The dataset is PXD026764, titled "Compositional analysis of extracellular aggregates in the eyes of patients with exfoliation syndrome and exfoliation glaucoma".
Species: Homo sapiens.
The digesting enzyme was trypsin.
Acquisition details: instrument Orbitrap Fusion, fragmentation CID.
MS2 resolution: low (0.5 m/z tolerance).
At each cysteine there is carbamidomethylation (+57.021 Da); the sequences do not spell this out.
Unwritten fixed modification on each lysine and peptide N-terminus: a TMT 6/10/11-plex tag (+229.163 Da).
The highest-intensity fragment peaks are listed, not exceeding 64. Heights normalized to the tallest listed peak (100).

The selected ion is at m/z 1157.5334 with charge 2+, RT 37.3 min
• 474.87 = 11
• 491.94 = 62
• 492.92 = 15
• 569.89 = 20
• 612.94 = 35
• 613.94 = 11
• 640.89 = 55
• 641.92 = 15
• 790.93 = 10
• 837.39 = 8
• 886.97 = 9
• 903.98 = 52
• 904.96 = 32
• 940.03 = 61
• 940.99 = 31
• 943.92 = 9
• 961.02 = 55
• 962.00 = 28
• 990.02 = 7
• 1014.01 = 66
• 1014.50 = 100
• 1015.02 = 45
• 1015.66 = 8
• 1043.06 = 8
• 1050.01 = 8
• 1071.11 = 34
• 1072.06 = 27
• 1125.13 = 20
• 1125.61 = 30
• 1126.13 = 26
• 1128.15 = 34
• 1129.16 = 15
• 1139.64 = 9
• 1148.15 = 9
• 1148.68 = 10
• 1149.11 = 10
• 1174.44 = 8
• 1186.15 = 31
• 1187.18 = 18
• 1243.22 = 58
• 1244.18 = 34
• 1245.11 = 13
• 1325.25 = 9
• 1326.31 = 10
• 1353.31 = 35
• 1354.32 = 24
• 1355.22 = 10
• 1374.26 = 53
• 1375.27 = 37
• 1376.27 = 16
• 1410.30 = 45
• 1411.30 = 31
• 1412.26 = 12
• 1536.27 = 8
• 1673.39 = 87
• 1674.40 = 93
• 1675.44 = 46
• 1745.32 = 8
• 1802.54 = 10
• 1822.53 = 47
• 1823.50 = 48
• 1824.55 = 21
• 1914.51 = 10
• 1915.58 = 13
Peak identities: 474.87 is y4-NH3; 491.94 is y4; 492.92 is y4 isotope; 569.89 is b4; 640.89 is b5; 641.92 is b5 isotope; 790.93 is y7; 837.39 is y16 2+; 886.97 is y8-NH3; 903.98 is y8; 904.96 is y8 isotope; 940.03 is b8; 940.99 is b8 isotope; 961.02 is y9; 962.00 is y9 isotope; 1014.50 is y20 2+; 1043.06 is a9; 1071.11 is b9; 1072.06 is b9 isotope; 1128.15 is b10; 1129.16 is b10 isotope; 1148.15 is prec-H2O 2+; 1186.15 is y11; 1187.18 is y11 isotope; 1243.22 is y12; 1244.18 is y12 isotope; 1325.25 is a12; 1353.31 is b12; 1354.32 is b12 isotope; 1374.26 is y13; 1375.27 is y13 isotope; 1410.30 is b13; 1411.30 is b13 isotope; 1673.39 is y16; 1674.40 is y16 isotope; 1822.53 is b17; 1823.50 is b17 isotope; 1914.51 is y19; 1915.58 is y19 isotope
Candidates, best first:
* GP[Oxidation]P[Oxidation]GAP[Oxidation]GEMGPQGP[Oxidation]P[Oxidation]GEP[Oxidation]GFR 0.70
Neutral mass: 2313.052 Da